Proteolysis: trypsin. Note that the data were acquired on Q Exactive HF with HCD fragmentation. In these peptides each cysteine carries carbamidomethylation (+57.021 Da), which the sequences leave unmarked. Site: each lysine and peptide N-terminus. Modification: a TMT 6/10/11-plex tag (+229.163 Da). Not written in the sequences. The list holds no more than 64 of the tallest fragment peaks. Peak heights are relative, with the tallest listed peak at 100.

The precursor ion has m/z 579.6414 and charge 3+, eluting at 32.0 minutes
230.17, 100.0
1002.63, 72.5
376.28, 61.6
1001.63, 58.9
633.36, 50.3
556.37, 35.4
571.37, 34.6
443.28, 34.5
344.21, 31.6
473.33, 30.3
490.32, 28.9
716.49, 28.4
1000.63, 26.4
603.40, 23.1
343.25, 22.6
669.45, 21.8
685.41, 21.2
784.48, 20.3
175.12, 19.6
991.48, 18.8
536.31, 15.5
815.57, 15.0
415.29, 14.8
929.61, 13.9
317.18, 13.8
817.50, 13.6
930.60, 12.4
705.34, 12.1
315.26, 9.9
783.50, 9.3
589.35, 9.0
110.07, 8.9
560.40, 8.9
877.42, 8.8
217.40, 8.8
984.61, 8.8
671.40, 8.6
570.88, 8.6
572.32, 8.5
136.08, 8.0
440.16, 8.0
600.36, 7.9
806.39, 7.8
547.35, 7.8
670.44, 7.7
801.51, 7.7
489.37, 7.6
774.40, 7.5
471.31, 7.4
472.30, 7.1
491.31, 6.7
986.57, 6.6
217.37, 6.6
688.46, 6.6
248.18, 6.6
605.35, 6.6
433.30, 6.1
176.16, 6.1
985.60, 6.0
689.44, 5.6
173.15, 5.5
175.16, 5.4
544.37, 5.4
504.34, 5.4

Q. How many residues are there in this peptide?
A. Number of residues: 11.

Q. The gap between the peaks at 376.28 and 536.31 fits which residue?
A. Delta = 160.03; match: cysteine (C) with carbamidomethylation (residue mass 160.03).

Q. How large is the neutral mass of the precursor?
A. The value is 1735.902 Da, the product of (m/z − 1.00728) and 3.

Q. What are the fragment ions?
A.
376.28 y(1) +K
536.31 y(2) +C
633.36 y(3) +P
317.18 y(3) 2+
705.34 b(4)
806.39 b(5) +T
877.42 b(6) +A
991.48 b(7) +N
572.32 b(3)-H2O
230.17 whole tag

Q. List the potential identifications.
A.
1. SICDTANIPCK - confident, 98%

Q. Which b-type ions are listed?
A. b4, b5, b6 and b7.